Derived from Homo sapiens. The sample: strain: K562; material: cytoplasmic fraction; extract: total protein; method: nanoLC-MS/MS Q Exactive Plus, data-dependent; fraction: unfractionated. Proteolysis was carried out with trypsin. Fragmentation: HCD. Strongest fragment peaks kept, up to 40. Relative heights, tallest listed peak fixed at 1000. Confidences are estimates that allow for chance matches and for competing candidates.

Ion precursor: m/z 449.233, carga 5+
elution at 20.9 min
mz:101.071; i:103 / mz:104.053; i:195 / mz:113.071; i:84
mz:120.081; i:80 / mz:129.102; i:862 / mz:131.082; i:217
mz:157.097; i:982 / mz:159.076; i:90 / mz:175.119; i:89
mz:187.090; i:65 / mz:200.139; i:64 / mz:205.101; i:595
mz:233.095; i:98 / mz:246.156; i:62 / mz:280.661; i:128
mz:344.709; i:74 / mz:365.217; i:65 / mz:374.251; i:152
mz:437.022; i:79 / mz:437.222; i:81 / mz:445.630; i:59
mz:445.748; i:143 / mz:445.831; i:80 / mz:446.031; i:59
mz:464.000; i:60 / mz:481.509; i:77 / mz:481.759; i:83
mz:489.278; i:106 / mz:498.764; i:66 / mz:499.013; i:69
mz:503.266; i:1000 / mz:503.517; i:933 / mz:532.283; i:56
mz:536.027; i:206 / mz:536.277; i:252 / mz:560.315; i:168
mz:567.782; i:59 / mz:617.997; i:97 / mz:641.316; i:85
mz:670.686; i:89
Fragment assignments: y1 +R at 175.119; y2 +A at 246.156; y3 +K at 374.251; y4 +D at 489.278; y5 +A at 560.315; y5++ at 280.661; y6++ +K at 344.709; y8++ +MA at 445.748; y9++ +D at 503.266; y10++ +E at 567.782; y11++ +F at 641.316; y14+++ +KGK at 532.283; y16+++ +KE at 617.997; y18+++ +SA at 670.686; b2 +TM at 233.095; a2 at 205.101; parent-H2O^5 at 445.630; parent-NH3^5 at 445.831; internal SA-CO at 131.082; internal SA at 159.076; internal AK at 200.139; imm(M) at 104.053; imm(F) at 120.081; parent-NH3^5 M+1 at 446.031
Call: TMSAKEKGKFEDMAKADKAR - 99%
Formula: C94H160N28O31S2
Calculated mass: 2241.1246 Da
Explained intensity: 49%
Protein match: High mobility group protein B1 (HMGB1, P09429)
Order not fixed by the main ion series: T1-M2, S3-A4, K5-E6, K7-K9, M13-A14